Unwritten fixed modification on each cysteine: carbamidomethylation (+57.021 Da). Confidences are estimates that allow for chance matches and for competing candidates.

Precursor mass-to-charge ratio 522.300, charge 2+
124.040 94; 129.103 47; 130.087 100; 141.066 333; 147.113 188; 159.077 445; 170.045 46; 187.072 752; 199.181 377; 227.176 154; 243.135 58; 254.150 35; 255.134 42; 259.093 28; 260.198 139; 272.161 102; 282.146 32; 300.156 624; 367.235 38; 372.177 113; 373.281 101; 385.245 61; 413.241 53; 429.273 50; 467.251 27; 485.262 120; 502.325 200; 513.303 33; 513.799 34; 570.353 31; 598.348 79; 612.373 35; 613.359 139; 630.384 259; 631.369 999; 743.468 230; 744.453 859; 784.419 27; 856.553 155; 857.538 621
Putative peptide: GELIQ(+0.98)ELIK
Posterior probability: 85%
Alternative assignments: -
Formula: C47H82N10O16
Species: Homo sapiens
Precursor neutral mass: 1042.585 Da
Residues the ladder does not order: G1-E2
Ion assignments: y1-H2O (129.103) | y1-NH3 (130.087) | y1 (147.113) | a2 (159.077) | b2 (187.072) | int. LI-CO (199.181) | int. LI (227.176) | int. EL (243.135) | int. Q(+0.98)E (259.093) | y2 (260.198) | a3 (272.161) | b3-H2O (282.146) | b3 (300.156) | int. IQ(+0.98)E (372.177) | y3 (373.281) | a4 (385.245) | b4 (413.241) | y7++ (429.273) | int. ELIQ(+0.98) (485.262) | y4 (502.325) | parent-H2O++ (513.303) | y5-H2O (613.359) | y5 (631.369) | y6 (744.453) | y7 (857.538)

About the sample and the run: In terms of species, the sample is from Homo sapiens. enzyme=trypsin. How were the ions fragmented? By HCD.